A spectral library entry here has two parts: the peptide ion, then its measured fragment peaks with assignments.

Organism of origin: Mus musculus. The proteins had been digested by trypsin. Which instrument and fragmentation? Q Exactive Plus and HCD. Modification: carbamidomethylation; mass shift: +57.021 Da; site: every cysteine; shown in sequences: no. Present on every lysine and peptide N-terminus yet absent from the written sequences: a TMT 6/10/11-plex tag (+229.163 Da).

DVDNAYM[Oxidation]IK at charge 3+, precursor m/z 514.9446
110.071 [37]
119.049 [51]
120.081 [32]
136.075 [999] immonium Y
157.133 [21]
169.133 [26]
175.118 [46]
185.128 [29]
201.122 [26]
207.112 [20]
219.112 [20]
230.081 [87]
230.169 [252] tag ion
233.131 [36]
243.165 [192]
244.149 [269]
245.180 [210] y2^2
246.164 [345]
247.107 [12]
248.180 [34]
273.212 [27]
286.701 [61] y3-64^2
288.203 [11]
300.154 [88]
318.700 [26] y3^2
345.196 [115] b1
368.234 [21]
372.688 [16]
376.274 [610] y1
386.259 [21]
413.240 [12]
416.270 [28] a2
431.710 [24]
433.296 [55]
444.264 [106] b2
447.312 [40]
471.349 [11] y2-18
487.306 [22]
488.322 [321]
488.352 [15]
489.359 [373] y2
493.613 [20] p-64^3
499.344 [69]
518.349 [96]
520.327 [46]
559.291 [285] b3
572.395 [261] y3-64
579.957 [31]
593.312 [114]
607.359 [11]
617.417 [35]
636.392 [124] y3
645.340 [52] a4
656.307 [12] b4-17
672.331 [12]
673.333 [474] b4
706.394 [13]
716.375 [131] a5
726.359 [21] b5-18
735.456 [51] y4-64
743.368 [12]
744.370 [433] b5
879.436 [28] a6
907.431 [75] b6
Match confidence: secure, 99%